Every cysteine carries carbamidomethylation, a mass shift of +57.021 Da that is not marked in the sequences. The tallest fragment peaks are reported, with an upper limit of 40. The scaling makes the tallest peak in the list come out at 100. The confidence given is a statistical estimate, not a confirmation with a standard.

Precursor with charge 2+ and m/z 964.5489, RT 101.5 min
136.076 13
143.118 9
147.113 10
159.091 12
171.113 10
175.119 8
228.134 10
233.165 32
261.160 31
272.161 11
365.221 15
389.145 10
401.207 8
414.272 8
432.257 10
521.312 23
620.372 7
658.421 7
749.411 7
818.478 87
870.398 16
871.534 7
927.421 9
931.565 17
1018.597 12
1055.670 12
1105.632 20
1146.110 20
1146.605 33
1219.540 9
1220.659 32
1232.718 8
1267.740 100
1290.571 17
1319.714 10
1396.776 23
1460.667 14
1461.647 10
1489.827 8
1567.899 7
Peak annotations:
175.119,y1 +R
432.257,y4 +GSI
658.421,y6 +LI
871.534,y8 +NV
1267.740,y12
1396.776,y13 +E
261.160,b2 +FL
233.165,a2
272.161,LTG internal
Possible identities:
  FLTGLEPDAINVLIGSIR, 0.90
Monoisotopic mass: 1927.0779 Da
Precursor error: +2.8 ppm
Cleavages seen: 7 of 17
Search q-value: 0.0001
Taxon: Homo sapiens

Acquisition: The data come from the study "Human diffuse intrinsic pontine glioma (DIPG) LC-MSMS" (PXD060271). This sample is of Homo sapiens origin. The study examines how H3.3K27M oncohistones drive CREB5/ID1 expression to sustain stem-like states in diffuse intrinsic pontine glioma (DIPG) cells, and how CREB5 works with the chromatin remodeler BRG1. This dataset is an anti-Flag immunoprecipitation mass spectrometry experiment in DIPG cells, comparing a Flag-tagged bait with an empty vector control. Recorded for this sample: material: cells; extract: anti-Flag immunoprecipitation. Protease for the digest: trypsin. The measurements used Q Exactive HF as the mass spectrometer and HCD for fragmentation.